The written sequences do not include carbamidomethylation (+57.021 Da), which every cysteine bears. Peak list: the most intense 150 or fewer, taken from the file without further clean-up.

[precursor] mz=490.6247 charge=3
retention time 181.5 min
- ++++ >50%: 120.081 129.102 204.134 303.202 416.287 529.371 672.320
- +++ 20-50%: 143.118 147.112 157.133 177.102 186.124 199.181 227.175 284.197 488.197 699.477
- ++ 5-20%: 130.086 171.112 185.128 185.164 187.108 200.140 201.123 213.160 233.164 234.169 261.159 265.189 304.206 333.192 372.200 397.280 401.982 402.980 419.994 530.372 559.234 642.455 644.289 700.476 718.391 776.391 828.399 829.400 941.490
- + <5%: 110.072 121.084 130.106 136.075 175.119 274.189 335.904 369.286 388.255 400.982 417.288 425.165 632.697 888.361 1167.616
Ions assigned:
y1 +K	147.112
y2 +G	204.134
y3 +V	303.202
y4 +I	416.287
y5 +I	529.371
y5²⁺	265.189
y6 +L	642.455
y7 +G	699.477
b2 +LA	185.128
b6	672.320
b9 +VGL	941.490
y1-H2O	129.102
y1-NH3	130.086
y2-H2O	186.124
y2-NH3	187.108
a2	157.133
int GL-CO	143.118
int GL	171.112
int IV-CO	185.164
int LI-CO	199.181
int AK	200.140
int IV	213.160
int LI	227.175
int GLI	284.197
int GLII	397.280
int KDED	488.197
y1-H2O 13C	130.106
y3 13C	304.206
y4 13C	417.288
y5 13C	530.372
y7 13C	700.476
Peptide: LAKDEDVGLIIVGK (99%)
Mods: none | Formula: C66H116N16O21 | Calculated mass: 1468.8501 Da | Intensity explained: 77% | Cleavages seen: 9 of 13 | Source protein: Electron transfer flavoprotein subunit beta (TRIADDRAFT_37485, B3RU85)

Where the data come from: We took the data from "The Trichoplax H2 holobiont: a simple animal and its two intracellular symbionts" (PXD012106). Sample source (organism): Trichoplax sp. H2. Conditions of this sample: material: whole animals. The digestion used trypsin. Fragmentation by HCD; spectra measured on Q Exactive.